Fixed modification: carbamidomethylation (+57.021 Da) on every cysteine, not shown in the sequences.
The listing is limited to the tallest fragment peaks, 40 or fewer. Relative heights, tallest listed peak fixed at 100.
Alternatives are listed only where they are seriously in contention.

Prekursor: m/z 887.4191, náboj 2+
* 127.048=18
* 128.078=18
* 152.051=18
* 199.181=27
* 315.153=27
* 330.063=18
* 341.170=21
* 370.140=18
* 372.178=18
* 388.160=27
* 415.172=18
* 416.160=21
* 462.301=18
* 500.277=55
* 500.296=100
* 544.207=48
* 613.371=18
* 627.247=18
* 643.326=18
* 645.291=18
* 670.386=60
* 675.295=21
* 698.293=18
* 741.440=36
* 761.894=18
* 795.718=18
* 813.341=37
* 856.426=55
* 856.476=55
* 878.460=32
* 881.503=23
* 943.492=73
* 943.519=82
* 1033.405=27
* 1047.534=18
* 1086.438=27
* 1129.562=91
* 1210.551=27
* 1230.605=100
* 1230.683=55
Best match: DGGWQTWSDAGLPVER
ID confidence: 99%
Modifications: none
Monoisotopic mass: 1772.8118 Da
Precursor mass error: +6.7 ppm
Explained intensity: 45%
Bond coverage: 8 of 15
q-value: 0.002
From protein: Thiosulfate sulfurtransferase YnjE (ynjE, P78067)
Location: 255-270
Taxon: Escherichia coli
Measured neutral mass: 1772.824 Da
Residues whose order the peaks leave open: D1-W4, S8-D9, P13-R16
Matched peaks: {"a4+": 388.160, "b4+": 416.160, "y4+": 500.277, "b5+": 544.207, "y5+": 613.371, "b6-H2O+": 627.247, "y6+": 670.386, "y7+": 741.440, "b7-H2O+": 813.341, "y9+": 943.492, "b9+": 1033.405, "b10-H2O+": 1086.438, "y10+": 1129.562, "y11+": 1230.605}

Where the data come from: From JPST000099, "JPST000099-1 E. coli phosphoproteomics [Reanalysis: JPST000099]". The sample originates from Escherichia coli. Bacterial proteins digested, phosphopeptides enriched with an optimised protocol, analysed by LC-MS/MS on a TripleTOF 5600. The sample: extract: phosphopeptide enrichment. The protein sample was treated with trypsin for digestion. Source instrument: TripleTOF 5600.